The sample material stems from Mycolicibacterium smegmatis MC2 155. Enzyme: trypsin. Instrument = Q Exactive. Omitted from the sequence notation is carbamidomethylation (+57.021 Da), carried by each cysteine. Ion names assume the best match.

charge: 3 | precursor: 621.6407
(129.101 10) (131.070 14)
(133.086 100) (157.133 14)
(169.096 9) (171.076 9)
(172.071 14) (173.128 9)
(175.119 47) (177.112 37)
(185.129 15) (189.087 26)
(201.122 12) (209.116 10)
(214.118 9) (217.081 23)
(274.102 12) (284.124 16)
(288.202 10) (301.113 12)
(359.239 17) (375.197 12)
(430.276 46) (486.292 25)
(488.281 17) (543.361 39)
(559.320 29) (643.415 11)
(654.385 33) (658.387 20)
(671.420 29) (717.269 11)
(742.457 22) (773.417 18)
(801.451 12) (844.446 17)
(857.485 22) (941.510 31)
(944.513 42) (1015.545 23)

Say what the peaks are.
int(LA-28) at 157.133, y1 at 175.119, int(LA) at 185.129, a2 at 189.087, b2 at 217.081, int(ASD) at 274.102, y2 at 288.202, y3 at 359.239, y4 at 430.276, y5 at 543.361, y6-17 at 654.385, y6 at 671.420, b8-18 at 717.269, y7 at 742.457, y8 at 857.485, y9 at 944.513, y10 at 1015.545

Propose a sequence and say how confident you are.
SEESSGGTLASDAQLAALR
Conf.: 0.99

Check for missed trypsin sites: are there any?
The peptide contains none.

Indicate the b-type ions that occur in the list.
b2.

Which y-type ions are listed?
y1, y2, y3, y4, y5, y6, y7, y8, y9 and y10.

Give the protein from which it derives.
Small ribosomal subunit protein bS1 (rpsA, A0QYY6), residues 454 to 472.